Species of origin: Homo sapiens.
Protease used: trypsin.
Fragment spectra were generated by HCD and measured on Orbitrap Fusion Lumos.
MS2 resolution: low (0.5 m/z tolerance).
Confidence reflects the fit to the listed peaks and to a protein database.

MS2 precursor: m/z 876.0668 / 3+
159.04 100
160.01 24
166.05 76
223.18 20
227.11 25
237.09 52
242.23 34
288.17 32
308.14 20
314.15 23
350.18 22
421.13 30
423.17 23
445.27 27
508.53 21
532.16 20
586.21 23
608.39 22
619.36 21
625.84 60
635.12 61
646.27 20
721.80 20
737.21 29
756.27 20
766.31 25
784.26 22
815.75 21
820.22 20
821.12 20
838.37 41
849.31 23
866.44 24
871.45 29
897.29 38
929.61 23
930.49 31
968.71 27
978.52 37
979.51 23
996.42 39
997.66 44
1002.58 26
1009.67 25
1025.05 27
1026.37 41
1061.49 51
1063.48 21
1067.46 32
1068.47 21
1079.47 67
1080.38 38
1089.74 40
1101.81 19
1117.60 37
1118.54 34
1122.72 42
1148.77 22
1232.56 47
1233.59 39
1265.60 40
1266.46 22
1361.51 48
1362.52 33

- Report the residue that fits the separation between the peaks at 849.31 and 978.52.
  For a gap of 129.21, the match is glutamate (E), with residue mass 129.04.

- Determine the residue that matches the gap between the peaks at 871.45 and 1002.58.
  The two peaks differ by 131.13; this matches methionine (M), residue mass 131.04.

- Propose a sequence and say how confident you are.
  LKPESMYETWEDDMDGIHIVAF [very high, 99%]

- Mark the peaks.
  Imm-W (159.04); y1+ (166.05); b9+ (1079.47); y2+ (237.09); b9-H2O+ (1061.49); y12+ (1361.51); y11+ (1232.56); y21+++ (838.37); b18++ (1089.74); b10+ (1265.60); y11+ 13C (1233.59); b9+ 13C (1080.38); y10+ (1117.60); b8+ (978.52); b2+ (242.23); y12+ 13C (1362.52); y8+ (871.45); y9+ (1002.58); b7+ (849.31); y5+ (586.21); b8+ 13C (979.51); y6++ (350.18); b10+ 13C (1266.46); b21+++ (821.12)

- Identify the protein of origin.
  Calsequestrin-1 (CASQ1, P31415), residues 267 to 288.